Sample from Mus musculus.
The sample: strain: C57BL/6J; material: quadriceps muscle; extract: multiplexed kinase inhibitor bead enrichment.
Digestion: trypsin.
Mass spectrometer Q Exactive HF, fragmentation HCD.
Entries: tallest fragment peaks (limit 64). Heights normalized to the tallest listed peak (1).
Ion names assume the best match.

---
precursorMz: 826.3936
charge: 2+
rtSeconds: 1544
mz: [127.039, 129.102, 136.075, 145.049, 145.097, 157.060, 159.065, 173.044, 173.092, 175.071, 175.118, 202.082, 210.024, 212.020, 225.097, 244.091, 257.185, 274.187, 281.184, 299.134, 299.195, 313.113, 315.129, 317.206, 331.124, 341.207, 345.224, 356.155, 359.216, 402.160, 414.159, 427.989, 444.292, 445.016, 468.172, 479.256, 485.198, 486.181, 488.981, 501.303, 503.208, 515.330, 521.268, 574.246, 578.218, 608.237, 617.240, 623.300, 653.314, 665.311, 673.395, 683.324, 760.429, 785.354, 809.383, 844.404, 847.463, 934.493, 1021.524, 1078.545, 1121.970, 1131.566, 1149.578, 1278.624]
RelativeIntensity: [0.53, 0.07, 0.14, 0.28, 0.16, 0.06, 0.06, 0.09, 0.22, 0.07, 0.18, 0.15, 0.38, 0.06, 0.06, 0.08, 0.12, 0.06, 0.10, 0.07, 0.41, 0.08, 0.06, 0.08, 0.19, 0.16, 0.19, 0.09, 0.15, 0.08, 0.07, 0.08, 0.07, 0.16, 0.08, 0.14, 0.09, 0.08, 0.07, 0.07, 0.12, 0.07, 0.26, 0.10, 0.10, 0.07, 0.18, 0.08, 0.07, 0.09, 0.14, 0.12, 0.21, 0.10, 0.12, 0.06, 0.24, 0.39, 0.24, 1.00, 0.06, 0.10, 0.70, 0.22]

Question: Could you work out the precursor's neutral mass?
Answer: 1650.773 Da, which is the difference m/z − 1.00728 multiplied by 2.

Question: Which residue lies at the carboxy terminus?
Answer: That is arginine (R).

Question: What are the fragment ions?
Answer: 175.118 (y1), 274.187 (y2), 345.224 (y3), 444.292 (y4), 515.330 (y5), 673.395 (y7), 760.429 (y8), 847.463 (y9), 934.493 (y10), 1021.524 (y11), 1078.545 (y12), 1149.578 (y13), 1278.624 (y14), 173.092 (b2), 503.208 (b5), 574.246 (b6), 1131.566 (y13-H2O), 356.155 (b4-H2O), 485.198 (b5-H2O), 486.181 (b5-NH3), 145.097 (a2), 157.060 (internal-SS-H2O), 175.071 (internal-SS), 202.082 (internal-SN), 244.091 (internal-NE), 313.113 (internal-SNE-H2O), 315.129 (internal-NEA), 331.124 (internal-SNE), 402.160 (internal-ASNE)

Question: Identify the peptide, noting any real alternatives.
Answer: TASNEAGSSSSSAAVAVR [secure, 99%]

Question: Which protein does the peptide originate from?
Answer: Titin (Ttn, A2ASS6), residues 4605 to 4622.

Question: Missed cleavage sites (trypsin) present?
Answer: Count: 0.

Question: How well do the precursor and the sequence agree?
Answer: The error is -5.0 ppm, given a calculated m/z of 826.3977.